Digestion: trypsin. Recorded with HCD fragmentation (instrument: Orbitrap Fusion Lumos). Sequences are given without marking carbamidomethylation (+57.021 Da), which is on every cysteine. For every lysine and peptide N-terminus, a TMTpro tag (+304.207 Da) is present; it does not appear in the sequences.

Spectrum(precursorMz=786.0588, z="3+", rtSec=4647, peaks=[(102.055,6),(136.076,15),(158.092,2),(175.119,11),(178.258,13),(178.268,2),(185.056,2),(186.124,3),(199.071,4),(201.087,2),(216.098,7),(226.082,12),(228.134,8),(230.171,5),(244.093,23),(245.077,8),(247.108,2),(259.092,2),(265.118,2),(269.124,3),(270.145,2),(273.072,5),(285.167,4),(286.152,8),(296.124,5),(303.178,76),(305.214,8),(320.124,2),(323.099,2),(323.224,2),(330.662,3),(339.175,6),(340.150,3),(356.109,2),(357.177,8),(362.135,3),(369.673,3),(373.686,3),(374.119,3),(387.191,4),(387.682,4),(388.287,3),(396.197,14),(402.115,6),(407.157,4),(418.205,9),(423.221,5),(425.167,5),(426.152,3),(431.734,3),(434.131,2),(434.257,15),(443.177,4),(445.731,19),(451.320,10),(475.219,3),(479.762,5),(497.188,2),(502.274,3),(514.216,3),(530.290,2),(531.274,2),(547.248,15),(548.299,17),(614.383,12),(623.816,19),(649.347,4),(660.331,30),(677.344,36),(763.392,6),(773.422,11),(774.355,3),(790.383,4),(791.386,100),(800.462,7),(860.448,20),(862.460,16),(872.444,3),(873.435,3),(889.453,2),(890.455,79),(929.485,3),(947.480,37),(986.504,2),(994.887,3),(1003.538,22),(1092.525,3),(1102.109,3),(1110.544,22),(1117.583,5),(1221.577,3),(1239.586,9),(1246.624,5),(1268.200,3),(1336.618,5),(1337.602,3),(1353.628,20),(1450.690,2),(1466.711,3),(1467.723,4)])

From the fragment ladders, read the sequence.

From precursor m/z 786.0588 and charge 3+, the neutral mass comes to 2355.155 Da.

y series, read from the C-terminus, beginning at water plus a proton (19.018):
y1 175.119: +156.101 = R
y2 303.178: +128.059 = Q
y3 418.205: +115.027 = D
y4 547.248: +129.043 = E
y5 660.331: +113.083 = L/I
y6 773.422: +113.091 = L/I
y7 860.448: +87.026 = S
y8 947.480: +87.032 = S
y9 1110.544: +163.064 = Y
y10 1239.586: +129.042 = E
y11 1353.628: +114.042 = N
y12 1466.711: +113.083 = L/I
From: last y ion; to: whole peptide (MH+); difference: 889.45 = a stretch that the mass alone does not identify

Reading from the N-terminal end, the b series starts at a proton (1.007):
b1 434.257: +433.250 = E with the terminal +304.21
b2 548.299: +114.042 = N
b3 677.344: +129.045 = E
b4 791.386: +114.042 = N
b5 890.455: +99.069 = V
b6 1003.538: +113.083 = L/I
b7 1117.583: +114.045 = N
b8 1246.624: +129.041 = E

matched_peptide = ENENVINEYSSILEDQR; calculated_mass = 2355.151 Da. Note that the steps do not separate L from I.

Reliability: 99%
What each peak is: imm(E) (102.055); imm(Y) (136.076); y1-NH3 (158.092); y1 (175.119); int(NE-CO) (216.098); int(NE-H2O) (226.082); int(IN) (228.134); int(NE) (244.093); int(ED) (245.077); y2-H2O (285.167); y2-NH3 (286.152); y2 (303.178); intact tag (305.214); int(INE) (357.177); int(NEY) (407.157); y3 (418.205); b1 (434.257); b2-H2O (530.290); b2-NH3 (531.274); y4 (547.248); b2 (548.299); a3 (649.347); y5 (660.331); b3 (677.344); a4 (763.392); y6 (773.422); b4-NH3 (774.355); b4 (791.386); y7 (860.448); a5 (862.460); b5-H2O (872.444); b5-NH3 (873.435); b5 (890.455); y8 (947.480); b6-NH3 (986.504); b6 (1003.538); y9-H2O (1092.525); y9 (1110.544); b7 (1117.583); y10-H2O (1221.577); y10 (1239.586); b8 (1246.624); y11 (1353.628); y12 (1466.711); y12 13C (1467.723)